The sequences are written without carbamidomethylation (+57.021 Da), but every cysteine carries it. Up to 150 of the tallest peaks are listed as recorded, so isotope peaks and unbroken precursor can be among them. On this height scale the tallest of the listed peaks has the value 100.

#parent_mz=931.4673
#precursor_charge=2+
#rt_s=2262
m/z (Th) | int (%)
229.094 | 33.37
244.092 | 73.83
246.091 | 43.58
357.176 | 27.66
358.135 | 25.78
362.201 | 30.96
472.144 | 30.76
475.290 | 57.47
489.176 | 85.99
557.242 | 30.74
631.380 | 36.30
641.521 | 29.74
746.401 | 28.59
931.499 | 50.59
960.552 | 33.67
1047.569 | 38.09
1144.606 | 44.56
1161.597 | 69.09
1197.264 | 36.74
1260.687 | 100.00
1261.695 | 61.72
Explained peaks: y3 = 362.201 | y4 = 475.290 | y6 = 631.380 | y7 = 746.401 | y9 = 960.552 | y10 = 1047.569 | y11 = 1161.597 | y12 = 1260.687 | b2 = 246.091 | b4 = 489.176 | y11-NH3 = 1144.606 | b4-NH3 = 472.144 | internal-NN = 229.094 | internal-NE = 244.092 | internal-NEI = 357.176 | internal-NNE = 358.135 | y12 isotope = 1261.695
Possible identities:
1. MNNEIVNSTIDGVLNTK 99%
Modifications: none | Molecular formula: C77H132N22O29S | Intensity explained: 85% | Cleavages seen: 10 of 16 | Precursor neutral mass: 1860.920 Da

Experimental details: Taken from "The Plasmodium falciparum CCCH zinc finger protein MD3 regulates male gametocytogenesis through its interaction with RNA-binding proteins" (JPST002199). Sample conditions: organism: Plasmodium falciparum. Digest: trypsin. For these spectra the fragmentation method was HCD.